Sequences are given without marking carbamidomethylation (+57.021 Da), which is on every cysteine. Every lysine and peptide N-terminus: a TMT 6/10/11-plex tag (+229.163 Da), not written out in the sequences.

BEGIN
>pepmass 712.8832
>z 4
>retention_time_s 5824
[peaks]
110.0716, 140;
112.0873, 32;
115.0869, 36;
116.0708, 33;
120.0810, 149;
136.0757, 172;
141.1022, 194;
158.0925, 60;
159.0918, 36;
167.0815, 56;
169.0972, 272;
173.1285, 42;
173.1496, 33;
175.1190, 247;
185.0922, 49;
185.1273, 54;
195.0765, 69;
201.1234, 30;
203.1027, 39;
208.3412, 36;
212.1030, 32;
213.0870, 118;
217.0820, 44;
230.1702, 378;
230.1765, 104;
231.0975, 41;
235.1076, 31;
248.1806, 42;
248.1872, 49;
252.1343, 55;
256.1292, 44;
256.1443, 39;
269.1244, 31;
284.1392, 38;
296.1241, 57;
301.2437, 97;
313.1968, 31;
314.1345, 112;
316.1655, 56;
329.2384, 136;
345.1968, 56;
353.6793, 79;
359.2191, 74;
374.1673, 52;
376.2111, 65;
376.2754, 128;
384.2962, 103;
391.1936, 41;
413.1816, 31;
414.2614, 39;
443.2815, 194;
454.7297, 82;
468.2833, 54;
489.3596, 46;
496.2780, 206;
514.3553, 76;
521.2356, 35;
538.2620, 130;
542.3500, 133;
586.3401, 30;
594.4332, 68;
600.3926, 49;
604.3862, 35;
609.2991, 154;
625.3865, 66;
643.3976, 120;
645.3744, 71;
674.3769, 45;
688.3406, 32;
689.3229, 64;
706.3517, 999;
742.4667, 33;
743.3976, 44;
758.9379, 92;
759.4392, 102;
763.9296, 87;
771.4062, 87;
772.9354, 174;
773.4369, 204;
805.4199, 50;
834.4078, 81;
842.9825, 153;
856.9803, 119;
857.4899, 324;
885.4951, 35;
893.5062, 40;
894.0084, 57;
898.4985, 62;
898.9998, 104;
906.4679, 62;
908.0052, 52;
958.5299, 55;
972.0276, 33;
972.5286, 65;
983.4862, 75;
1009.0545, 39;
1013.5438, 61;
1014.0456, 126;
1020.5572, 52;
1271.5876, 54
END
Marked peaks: imm R-NH3 = 112.0873; imm F = 120.0810; imm Y = 136.0757; PA-CO internal = 141.1022; y1-NH3 = 158.0925; SP-H2O internal = 167.0815; PA internal = 169.0972; VT-CO internal = 173.1285; y1 = 175.1190; SP internal = 185.0922; VT internal = 201.1234; TE-CO internal = 203.1027; TE-H2O internal = 213.0870; SE internal = 217.0820; tag ion = 230.1702; TE internal = 231.0975; FS internal = 235.1076; PAS internal = 256.1292; a1 = 301.2437; PAF internal = 316.1655; b1 = 329.2384; y6^2 = 353.6793; y3-NH3 = 374.1673; y3 = 391.1936; b2 = 443.2815; a3 = 514.3553; y4-NH3 = 521.2356; y4 = 538.2620; b3 = 542.3500; y5 = 609.2991; b4-H2O = 625.3865; b4 = 643.3976; b9^2 = 645.3744; y6-H2O = 688.3406; y6-NH3 = 689.3229; y6 = 706.3517; b5 = 742.4667; b12-H2O^2 = 763.9296; b12^2 = 772.9354; b12^2 iso1 = 773.4369; y7 = 805.4199; b14^2 = 856.9803; b6 = 857.4899; b15-H2O^2 = 898.4985; b15-H2O^2 iso1 = 898.9998; y8 = 906.4679; b16^2 = 972.0276; b16^2 iso1 = 972.5286; b17-H2O^2 = 1013.5438; b17-NH3^2 = 1014.0456; b7 = 1020.5572
Peptide call: VNVTVDYIRPASPATETVPAFSER (prob. 0.99)
Modified residues: only the fixed ones; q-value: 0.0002; Observed mass: 2847.504 Da; Residues whose order the peaks leave open: I8-R9, P10-S12, P13-A14, T15-E16, S22-E23

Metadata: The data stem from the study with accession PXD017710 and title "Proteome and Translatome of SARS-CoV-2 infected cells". Derived from Homo sapiens. Sample details: run type: fraction series; material: cells; fraction: 4. The sample was digested using trypsin. Instrument used: Q Exactive HF. Fragmentation used: HCD.